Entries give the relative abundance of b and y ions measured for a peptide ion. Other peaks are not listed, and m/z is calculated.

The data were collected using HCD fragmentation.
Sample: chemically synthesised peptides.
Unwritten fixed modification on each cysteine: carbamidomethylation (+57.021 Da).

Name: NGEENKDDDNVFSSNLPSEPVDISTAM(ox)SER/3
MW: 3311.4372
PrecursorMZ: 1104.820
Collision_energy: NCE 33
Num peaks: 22
172.072 11 b2
175.119 18 y1
301.114 17 b3
538.229 10 y4
566.213 28 b10++
609.266 13 y5
611.293 11 y11++
615.747 19 b11++
710.314 12 y6
767.856 21 y14++
797.346 32 y7
889.877 19 b16++
902.349 8 b8
910.430 31 y8
1017.376 13 b9
1025.457 38 y9
1131.418 18 b10
1221.578 100 y11
1230.487 33 b11
1350.621 11 y12
1377.555 17 b12
1534.705 84 y14

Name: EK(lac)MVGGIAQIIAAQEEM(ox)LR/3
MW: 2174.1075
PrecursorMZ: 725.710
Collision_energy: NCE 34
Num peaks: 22
175.119 51 y1
288.203 39 y2
330.166 16 b2
394.205 23 b7++
429.723 31 b8++
461.206 21 b3
493.752 20 b9++
550.294 20 b10++
560.275 15 b4
564.281 14 y4
595.316 11 y10++
674.318 30 b6
693.324 38 y5
787.402 80 b7
821.382 29 y6
858.439 12 b8
892.419 61 y7
963.456 100 y8
986.498 48 b9
1076.541 68 y9
1099.582 18 b10
1189.625 18 y10

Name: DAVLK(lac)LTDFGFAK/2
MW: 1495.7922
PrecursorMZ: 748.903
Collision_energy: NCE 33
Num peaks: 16
147.113 22 y1
187.071 73 b2
218.150 16 y2
286.140 93 b3
365.218 13 y3
399.224 16 b4
422.240 24 y4
549.795 3 y9++
569.308 49 y5
599.340 12 b5
684.335 22 y6
712.424 3 b6
785.383 64 y7
898.467 100 y8
1098.583 63 y9
1211.667 37 y10

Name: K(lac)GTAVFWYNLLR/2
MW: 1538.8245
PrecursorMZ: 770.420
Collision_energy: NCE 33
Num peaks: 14
175.119 100 y1
258.145 56 b2
288.203 10 y2
359.193 63 b3
430.230 28 b4
515.330 14 y4
591.327 20 y9++
678.393 34 y5
864.473 48 y6
1011.541 88 y7
1110.609 32 y8
1181.647 17 y9
1282.694 10 y10
1339.716 8 y11

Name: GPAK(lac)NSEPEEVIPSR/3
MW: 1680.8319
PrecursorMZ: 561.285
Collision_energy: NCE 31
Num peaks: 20
155.081 3 b2
175.119 100 y1
180.106 6 y3++
226.119 2 b3
236.648 5 y4++
359.204 36 y3
426.235 4 b4
463.751 22 y8++
472.288 23 y4
540.278 9 b5
571.356 29 y5
627.310 2 b6
700.399 18 y6
756.352 12 b7
829.441 6 y7
926.494 6 y8
982.448 5 b9
1111.490 9 b10
1210.559 1 b11
1323.643 3 b12

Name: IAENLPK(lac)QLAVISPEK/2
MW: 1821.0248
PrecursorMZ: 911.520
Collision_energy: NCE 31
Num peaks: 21
147.113 40 y1
185.128 52 b2
314.171 15 b3
373.208 73 y3
428.214 65 b4
460.240 58 y4
541.298 15 b5
573.324 13 y5
592.848 8 y10++
641.374 46 y11++
672.393 10 y6
697.916 11 y12++
743.430 24 y7
838.467 1 b7
856.514 9 y8
984.572 18 y9
1184.688 4 y10
1281.741 100 y11
1362.799 3 b12
1394.825 7 y12
1708.948 3 y15

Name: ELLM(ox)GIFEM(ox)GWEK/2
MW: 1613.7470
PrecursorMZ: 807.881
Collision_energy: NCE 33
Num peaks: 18
147.113 21 y1
243.134 83 b2
276.155 13 y2
356.218 24 b3
462.235 13 y3
471.705 3 y7++
503.253 5 b4
519.256 33 y4
528.247 3 y8++
560.275 6 b5
630.275 4 y10++
666.292 24 y5
795.334 30 y6
942.403 100 y7
1055.487 13 y8
1112.508 78 y9
1259.543 21 y10
1372.628 5 y11